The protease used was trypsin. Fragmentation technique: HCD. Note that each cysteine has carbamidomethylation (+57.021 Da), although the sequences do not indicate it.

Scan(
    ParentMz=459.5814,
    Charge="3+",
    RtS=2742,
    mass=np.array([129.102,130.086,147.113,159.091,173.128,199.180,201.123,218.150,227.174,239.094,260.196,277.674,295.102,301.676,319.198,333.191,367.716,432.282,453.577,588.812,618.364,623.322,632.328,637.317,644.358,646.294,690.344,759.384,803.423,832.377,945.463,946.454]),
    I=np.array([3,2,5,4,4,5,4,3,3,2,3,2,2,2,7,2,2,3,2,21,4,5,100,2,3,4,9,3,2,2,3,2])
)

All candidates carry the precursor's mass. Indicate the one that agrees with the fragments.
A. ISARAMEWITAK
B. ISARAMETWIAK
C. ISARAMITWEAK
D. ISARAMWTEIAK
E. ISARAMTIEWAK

Candidate A, ISARAMEWITAK.

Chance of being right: 0.99
Identified fragments: y11++ (632.328), y10++ (588.812), y3 (319.198), y11-H2O++ (623.322), y1 (147.113), Imm-W (159.091), a2 (173.128), b2 (201.123), y5 (618.364), b7 (759.384), y4 (432.282), b8 (945.463), y1-H2O (129.102), y2 (218.150), prec-H2O+++ (453.577), y1-NH3 (130.086)